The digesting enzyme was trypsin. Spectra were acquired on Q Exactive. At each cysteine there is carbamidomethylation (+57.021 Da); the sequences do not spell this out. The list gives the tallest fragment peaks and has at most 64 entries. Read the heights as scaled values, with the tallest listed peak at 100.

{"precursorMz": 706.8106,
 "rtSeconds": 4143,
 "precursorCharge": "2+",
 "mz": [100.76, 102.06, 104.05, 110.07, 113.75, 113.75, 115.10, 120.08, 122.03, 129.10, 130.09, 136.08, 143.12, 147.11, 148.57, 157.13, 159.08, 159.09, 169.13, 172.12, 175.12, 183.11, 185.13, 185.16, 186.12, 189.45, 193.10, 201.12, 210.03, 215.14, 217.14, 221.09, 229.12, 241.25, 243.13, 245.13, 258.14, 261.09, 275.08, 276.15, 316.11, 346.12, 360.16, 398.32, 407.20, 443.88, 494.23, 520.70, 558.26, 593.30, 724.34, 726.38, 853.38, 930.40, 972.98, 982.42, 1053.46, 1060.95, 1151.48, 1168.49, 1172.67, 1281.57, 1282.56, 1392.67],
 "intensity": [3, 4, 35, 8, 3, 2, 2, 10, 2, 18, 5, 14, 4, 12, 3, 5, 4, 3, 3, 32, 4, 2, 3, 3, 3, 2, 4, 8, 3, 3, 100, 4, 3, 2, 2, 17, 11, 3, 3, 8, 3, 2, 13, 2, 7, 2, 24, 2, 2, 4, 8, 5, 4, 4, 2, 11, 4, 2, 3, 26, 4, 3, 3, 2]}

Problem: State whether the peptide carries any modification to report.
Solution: No, nothing to report.

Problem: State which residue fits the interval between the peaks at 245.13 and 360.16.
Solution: The gap comes to 115.03. The residue that fits is aspartate (D), residue mass 115.03.

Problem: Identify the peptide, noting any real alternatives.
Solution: MLDAEEMVSMEK [confident]

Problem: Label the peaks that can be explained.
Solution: 217.14 a2, 104.05 M immonium, 1168.49 y10, 494.23 y4, 129.10 y1-H2O, 245.13 b2, 360.16 b3, 147.11 y1, 258.14 y2-H2O, 982.42 y8, 201.12 internal LD-CO, 724.34 y6, 276.15 y2, 407.20 y3, 130.09 y1-NH3, 853.38 y7, 1053.46 y9, 593.30 y5, 102.06 E immonium, 261.09 internal EM, 316.11 internal DAE, 1281.57 y11, 229.12 internal LD

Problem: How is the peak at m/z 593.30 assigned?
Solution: m/z 593.30 corresponds to y5, i.e. the last 5 residues (VSMEK), charge 1+.